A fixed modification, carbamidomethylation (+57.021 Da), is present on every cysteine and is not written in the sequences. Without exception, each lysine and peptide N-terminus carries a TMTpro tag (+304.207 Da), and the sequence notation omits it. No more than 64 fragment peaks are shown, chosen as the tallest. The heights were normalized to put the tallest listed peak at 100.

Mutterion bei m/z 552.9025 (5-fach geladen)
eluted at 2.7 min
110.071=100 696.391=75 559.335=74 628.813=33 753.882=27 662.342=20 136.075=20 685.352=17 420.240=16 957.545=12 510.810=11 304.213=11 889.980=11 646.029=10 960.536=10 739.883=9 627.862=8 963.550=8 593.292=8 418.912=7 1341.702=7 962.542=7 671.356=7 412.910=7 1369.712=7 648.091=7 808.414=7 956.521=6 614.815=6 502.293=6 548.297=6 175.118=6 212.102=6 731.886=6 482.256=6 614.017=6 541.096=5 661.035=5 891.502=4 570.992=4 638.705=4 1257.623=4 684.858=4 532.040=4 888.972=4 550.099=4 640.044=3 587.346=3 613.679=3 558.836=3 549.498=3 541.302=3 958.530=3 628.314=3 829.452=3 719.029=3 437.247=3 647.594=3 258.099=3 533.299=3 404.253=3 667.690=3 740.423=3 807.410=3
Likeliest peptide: unassigned

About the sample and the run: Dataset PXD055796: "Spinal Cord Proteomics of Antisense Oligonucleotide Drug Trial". In terms of species, the sample is from Homo sapiens. Recorded for this sample: run type: fraction series; material: spinal cord tissue; extract: high-pH reversed-phase peptide fraction; fraction: 87. The digest was prepared with trypsin. Fragment spectra were generated by HCD and measured on Orbitrap Astral.